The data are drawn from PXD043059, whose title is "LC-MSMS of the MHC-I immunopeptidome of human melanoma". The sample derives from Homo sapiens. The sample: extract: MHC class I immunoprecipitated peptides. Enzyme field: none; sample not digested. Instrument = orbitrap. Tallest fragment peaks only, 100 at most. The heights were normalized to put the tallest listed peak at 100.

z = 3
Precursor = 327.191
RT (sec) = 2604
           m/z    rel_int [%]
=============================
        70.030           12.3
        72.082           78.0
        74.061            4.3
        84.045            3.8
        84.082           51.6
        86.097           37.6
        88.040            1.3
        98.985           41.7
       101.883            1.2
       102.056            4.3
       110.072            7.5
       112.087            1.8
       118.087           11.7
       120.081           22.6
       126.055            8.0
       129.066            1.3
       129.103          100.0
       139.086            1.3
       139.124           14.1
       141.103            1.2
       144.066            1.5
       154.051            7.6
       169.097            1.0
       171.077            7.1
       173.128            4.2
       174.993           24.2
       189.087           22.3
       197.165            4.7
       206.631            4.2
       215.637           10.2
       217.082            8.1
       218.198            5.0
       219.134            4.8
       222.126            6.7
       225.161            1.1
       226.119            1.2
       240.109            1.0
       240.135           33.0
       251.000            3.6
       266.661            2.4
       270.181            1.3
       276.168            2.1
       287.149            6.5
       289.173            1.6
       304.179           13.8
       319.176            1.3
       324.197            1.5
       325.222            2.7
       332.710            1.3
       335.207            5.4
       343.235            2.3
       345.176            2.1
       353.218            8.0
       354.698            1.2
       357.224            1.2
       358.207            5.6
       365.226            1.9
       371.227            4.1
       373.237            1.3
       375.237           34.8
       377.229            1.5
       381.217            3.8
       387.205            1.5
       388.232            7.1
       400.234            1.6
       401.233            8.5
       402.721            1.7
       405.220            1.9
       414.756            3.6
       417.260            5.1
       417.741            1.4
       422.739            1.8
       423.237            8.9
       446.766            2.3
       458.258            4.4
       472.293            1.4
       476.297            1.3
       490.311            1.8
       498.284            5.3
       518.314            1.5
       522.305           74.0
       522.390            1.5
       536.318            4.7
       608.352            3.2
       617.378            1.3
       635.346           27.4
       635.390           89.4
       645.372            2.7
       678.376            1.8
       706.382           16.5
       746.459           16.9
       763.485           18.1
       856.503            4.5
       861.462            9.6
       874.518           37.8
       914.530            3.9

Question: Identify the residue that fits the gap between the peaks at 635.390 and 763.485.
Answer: Observed 128.095, residue mass 128.095, matched to lysine (K).

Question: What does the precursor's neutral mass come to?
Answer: Using (m/z − 1.00728) × 3, the mass is 978.551 Da.

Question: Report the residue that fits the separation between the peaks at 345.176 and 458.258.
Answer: Observed difference: 113.082. Matching residue: leucine or isoleucine (L/I). Residue mass: 113.084.

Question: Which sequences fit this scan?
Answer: SEKLFRTV
Assignment confidence: 99%

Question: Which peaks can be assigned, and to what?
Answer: 72.08 (imm V), 74.06 (imm T), 84.05 (imm E-H2O), 84.08 (imm K-NH3), 86.10 (imm L/I), 102.06 (imm E), 112.09 (imm R-NH3), 118.09 (y1), 120.08 (imm F), 189.09 (a2), 217.08 (b2), 219.13 (y2), 304.18 (int FR), 345.18 (b3), 353.22 (int EKL-H2O), 357.22 (y3-H2O), 358.21 (y3-NH3), 371.23 (int EKL), 373.24 (y6-H2O++), 375.24 (y3), 381.22 (b6++), 417.26 (int LFR), 422.74 (b7-H2O++), 423.24 (b7-NH3++), 446.77 (y7++), 458.26 (b4), 522.31 (y4), 617.38 (y5-H2O), 635.39 (y5), 746.46 (y6-NH3), 763.49 (y6), 874.52 (y7-H2O)
Probably co-isolated: RMLPHAPGV (3+, m/z 326.52): 401.23 (b3), 498.28 (b4), 635.35 (b5), 706.38 (b6)